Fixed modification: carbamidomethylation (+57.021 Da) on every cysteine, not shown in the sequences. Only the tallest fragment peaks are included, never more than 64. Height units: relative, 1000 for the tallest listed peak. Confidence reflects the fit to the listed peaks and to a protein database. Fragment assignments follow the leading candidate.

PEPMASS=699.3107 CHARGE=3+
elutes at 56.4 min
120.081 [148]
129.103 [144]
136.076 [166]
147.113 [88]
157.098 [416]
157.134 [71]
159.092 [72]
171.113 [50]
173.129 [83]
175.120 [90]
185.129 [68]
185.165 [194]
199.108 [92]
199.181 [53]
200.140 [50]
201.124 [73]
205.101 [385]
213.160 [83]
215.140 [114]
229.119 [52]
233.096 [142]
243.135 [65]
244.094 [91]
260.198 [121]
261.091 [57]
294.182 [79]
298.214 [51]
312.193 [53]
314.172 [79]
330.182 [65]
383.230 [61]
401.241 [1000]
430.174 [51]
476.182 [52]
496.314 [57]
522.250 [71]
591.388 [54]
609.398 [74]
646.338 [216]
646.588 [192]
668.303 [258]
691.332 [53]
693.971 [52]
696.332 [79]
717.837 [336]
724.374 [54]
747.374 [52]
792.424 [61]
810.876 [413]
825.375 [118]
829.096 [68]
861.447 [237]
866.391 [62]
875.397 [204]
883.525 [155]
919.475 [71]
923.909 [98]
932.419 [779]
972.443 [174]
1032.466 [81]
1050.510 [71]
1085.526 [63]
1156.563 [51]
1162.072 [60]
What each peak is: 175.120 is y(1), 724.374 is y(5), 522.250 is y(8)++, 668.303 is y(10)++, 717.837 is y(11)++, 810.876 is y(12)++, 875.397 is y(13)++, 932.419 is y(14)++, 233.096 is b(2), 476.182 is b(4), 866.391 is y(13)-H2O++, 923.909 is y(14)-NH3++, 205.101 is a(2), 430.174 is NEW internal, 120.081 is immonium F, 136.076 is immonium Y, 159.092 is immonium W
Proposed peptide: TMNEWVYEGFDETYRR
How sure: confident, 99%
Mods: none | Intensity explained: 39% | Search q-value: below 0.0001 | Precursor neutral mass: 2094.910 Da | Residues whose order the peaks leave open: T1-M2, Y7-E8, G9-D11, E12-R15

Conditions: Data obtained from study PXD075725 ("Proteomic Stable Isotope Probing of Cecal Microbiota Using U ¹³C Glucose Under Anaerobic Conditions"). Sample details: organism: mouse cecal microbiota; treatment: 100% U-13C glucose labelling; medium: deoxygenated M9 medium with 0.3 g/L sodium thioglycolate; setting: anaerobic incubation. Cleavage enzyme: trypsin. For these measurements the instrument was Orbitrap Fusion Lumos and fragmentation was done by HCD.